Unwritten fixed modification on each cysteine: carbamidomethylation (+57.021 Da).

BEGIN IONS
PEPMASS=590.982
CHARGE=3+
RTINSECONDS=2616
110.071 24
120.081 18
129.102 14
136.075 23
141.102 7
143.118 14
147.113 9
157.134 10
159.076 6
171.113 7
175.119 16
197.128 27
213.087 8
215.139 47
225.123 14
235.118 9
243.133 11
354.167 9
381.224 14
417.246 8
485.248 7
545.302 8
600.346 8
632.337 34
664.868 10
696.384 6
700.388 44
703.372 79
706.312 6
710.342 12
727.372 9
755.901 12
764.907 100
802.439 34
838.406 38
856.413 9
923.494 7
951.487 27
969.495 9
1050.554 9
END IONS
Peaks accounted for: y1 175.119, y3 417.246, y4 545.302, y5 632.337, y6 703.372, y7 802.439, y10²⁺ 600.346, y11²⁺ 664.868, y12²⁺ 700.388, y13²⁺ 764.907, b2 243.133, b7 856.413, b8 969.495, b8²⁺ 485.248, y13-H2O²⁺ 755.901, b2-H2O 225.123, b3-H2O 354.167, b6-H2O 710.342, b7-H2O 838.406, b8-H2O 951.487, b9-H2O 1050.554, a2 215.139, internal-VA-CO 143.118, internal-AS 159.076, internal-VA 171.113
Suggested sequence: ELEAERQIVASQLER
Confidence: 0.99
Also possible: n/a
Modifications: none; Molecular formula: C74H127N23O27; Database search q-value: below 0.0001

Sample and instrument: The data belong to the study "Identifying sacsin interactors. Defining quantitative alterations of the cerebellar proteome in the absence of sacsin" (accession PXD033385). Species in the dataset: Homo sapiens and Mus musculus. Conditions of this sample: strain: C57BL/6; material: cerebellum; genotype: wild type; extract: whole tissue lysate (8 M urea); method: Orbitrap Exploris 480. The digesting enzyme was trypsin. Peptide fragmentation: HCD.